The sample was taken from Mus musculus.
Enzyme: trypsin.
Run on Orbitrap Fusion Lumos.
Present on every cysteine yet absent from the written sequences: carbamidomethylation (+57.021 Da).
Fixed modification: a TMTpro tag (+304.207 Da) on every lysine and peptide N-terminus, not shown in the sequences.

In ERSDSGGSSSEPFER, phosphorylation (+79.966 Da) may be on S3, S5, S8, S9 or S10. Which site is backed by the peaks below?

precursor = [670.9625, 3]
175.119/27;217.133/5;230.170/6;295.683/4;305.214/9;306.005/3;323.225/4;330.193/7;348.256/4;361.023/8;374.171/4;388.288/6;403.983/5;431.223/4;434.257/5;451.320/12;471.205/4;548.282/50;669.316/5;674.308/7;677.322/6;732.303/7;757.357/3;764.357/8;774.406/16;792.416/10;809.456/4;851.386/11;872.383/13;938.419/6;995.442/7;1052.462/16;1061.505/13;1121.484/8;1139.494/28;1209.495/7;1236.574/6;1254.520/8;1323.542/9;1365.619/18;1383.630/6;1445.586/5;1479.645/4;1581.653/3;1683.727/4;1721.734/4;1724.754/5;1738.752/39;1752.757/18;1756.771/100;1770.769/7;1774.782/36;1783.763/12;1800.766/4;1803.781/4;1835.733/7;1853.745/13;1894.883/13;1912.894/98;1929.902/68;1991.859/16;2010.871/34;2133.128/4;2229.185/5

The answer is S3, corresponding to ERS(+79.97)DSGGSSSEPFER. With the modification on S3 there is a fit to b4 at 872.383, y11 at 1139.494 and y12 at 1254.520; with it on S5 there is not. On the basis of b4 at 872.383, y10 at 1052.462 and y11 at 1139.494, the site that fits is S3, not S8. S3 accounts for b4 at 872.383, y10 at 1052.462 and y11 at 1139.494, which S9 cannot do.

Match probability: 0.99
Fragment ions:
  175.119 y1
  295.683 b2^2
  305.214 whole tag
  330.193 b3-H3PO4^2
  374.171 y6-NH3^2
  431.223 b5-H3PO4^2
  434.257 b1
  471.205 b5-H2O^2
  548.282 y4
  677.322 y5
  732.303 b11^2
  757.357 b3
  764.357 y6
  774.406 b4-H3PO4
  851.386 y7
  872.383 b4
  938.419 y8
  995.442 y9
  1052.462 y10
  1121.484 y11-H2O
  1139.494 y11
  1236.574 b10-H3PO4
  1254.520 y12
  1323.542 y13-H3PO4
  1365.619 b11-H3PO4
  1445.586 b11-H2O
  1479.645 y14-H3PO4
  2010.871 parent